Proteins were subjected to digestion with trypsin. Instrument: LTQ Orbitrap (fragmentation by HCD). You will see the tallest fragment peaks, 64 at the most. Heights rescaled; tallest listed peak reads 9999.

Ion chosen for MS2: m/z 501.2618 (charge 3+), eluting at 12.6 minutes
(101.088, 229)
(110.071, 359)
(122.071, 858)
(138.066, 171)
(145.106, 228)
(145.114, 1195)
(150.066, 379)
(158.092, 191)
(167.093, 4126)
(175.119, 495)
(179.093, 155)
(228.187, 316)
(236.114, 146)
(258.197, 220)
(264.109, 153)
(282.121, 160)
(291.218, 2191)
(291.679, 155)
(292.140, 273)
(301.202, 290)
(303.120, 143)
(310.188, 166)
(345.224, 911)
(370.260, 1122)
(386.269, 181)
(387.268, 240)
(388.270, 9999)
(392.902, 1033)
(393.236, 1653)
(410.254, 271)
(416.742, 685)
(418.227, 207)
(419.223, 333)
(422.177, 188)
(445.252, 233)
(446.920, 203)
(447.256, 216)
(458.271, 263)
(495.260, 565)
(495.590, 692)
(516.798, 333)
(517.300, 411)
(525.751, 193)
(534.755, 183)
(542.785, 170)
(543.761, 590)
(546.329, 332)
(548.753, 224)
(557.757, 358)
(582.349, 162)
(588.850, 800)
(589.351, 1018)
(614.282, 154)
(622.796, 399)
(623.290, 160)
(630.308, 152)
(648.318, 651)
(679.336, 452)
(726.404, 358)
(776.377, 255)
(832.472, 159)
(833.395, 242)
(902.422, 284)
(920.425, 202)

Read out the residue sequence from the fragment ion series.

Neutral precursor mass: 1500.764 Da, from m/z 501.2618 at charge 3+.

Here is the y series, read from the C-terminus and starting from water plus a proton (19.018):
y1 291.218: +272.200 = K(+144.10)
y2 388.270: +97.052 = P
y3 582.349: +194.079 = H(+57.02)
y5 726.404: +144.055 = tentatively G + S, order unknown
Last y -> MH+ (whole peptide): 775.37 = a gap, not read here

b ladder, starting at 1.007 for a proton, read from the N-terminus:
b1 258.197: +257.190 = L/I with the terminal +144.10
b2 418.227: +160.030 = C(+57.02)
b4 648.318: +230.091 = tentatively E + T, or M + V, order unknown
b5 776.377: +128.059 = Q
b6 833.395: +57.018 = G
b7 920.425: +87.030 = S
Delta (MH+ - H2O - last b): 563.34 = a gap, not read here

Reading, N- to C-terminus: (+144.10)-LC(+57.02)<230.091>QGSH(+57.02)PK(+144.10) (unresolved stretches are given as masses). Each L may be isoleucine.

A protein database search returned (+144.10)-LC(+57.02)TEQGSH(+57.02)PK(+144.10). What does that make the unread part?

The gap of 230.091 is TE, calculated 230.090.
The peptide's calculated mass is 1500.760 Da.

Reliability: fairly high
Peak identities:
- 388.270: y2
- 291.218: y1
- 370.260: y2-18
- 495.590: precursor-17(3+)
- 648.318: b4
- 495.260: precursor-18(3+)
- 622.796: y9(2+)
- 110.071: Imm-H
- 557.757: b8(2+)
- 726.404: y5
- 419.223: y6-17(2+)
- 902.422: b7-18
- 292.140: int. H(+57.02)P
- 776.377: b5
- 833.395: b6
- 548.753: b8-18(2+)
- 258.197: b1
- 418.227: b2
- 920.425: b7
- 542.785: y8(2+)
- 582.349: y3
- 282.121: int. SH(+57.02)
- 291.679: y3(2+)
- 614.282: y9-17(2+)
- 264.109: int. SH(+57.02)-18
- 630.308: b4-18